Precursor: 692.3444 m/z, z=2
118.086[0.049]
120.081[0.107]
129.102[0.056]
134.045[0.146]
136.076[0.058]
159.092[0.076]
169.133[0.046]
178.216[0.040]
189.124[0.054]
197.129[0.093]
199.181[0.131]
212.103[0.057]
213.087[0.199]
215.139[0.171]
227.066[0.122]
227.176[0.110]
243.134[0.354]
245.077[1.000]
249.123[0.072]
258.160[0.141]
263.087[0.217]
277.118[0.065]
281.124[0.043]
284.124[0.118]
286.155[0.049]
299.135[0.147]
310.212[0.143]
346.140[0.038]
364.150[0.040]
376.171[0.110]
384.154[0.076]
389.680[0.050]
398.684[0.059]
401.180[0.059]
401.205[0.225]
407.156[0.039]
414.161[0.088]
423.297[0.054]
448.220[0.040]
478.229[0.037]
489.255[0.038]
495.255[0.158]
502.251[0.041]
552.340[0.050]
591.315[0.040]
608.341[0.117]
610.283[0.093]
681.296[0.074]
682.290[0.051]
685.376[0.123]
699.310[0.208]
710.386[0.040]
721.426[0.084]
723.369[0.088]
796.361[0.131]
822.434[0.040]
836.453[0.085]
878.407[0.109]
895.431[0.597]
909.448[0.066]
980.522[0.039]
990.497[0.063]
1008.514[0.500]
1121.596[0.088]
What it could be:
#1 WVDPNSPVLLED - secure, 99%
Formula: C63H94N14O21
Precursor error: +1.8 ppm
Intensity explained: 74%
Cleavages seen: 8 of 11
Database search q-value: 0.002
Fragment assignments: 245.077 is y2-H2O, 895.431 is b8, 1008.514 is b9, 243.134 is internal LE, 263.087 is y2, 699.310 is b6, 213.087 is internal DP, 215.139 is internal LE-CO, 495.255 is internal PNSPV, 299.135 is internal PNS, 134.045 is y1, 310.212 is internal PVL, 258.160 is a2, 199.181 is internal LL-CO, 796.361 is b7, 685.376 is y6, 608.341 is internal PNSPVL, 376.171 is y3, 227.176 is internal LL, 878.407 is b8-NH3, 197.129 is internal PV, 1121.596 is b10, 414.161 is internal DPNS, 159.092 is imm(W), 681.296 is b6-H2O, 990.497 is b9-H2O, 401.180 is b3, 212.103 is internal PN, 423.297 is internal PVLL, 552.340 is internal PVLLE, 286.155 is b2, 169.133 is internal PV-CO, 281.124 is internal PNS-H2O, 980.522 is a9, 489.255 is y4

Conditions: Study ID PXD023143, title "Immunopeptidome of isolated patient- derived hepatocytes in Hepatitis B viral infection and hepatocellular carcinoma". Organism: Homo sapiens. Digestion enzyme: none used. Which instrument and fragmentation? Orbitrap Fusion Lumos and HCD.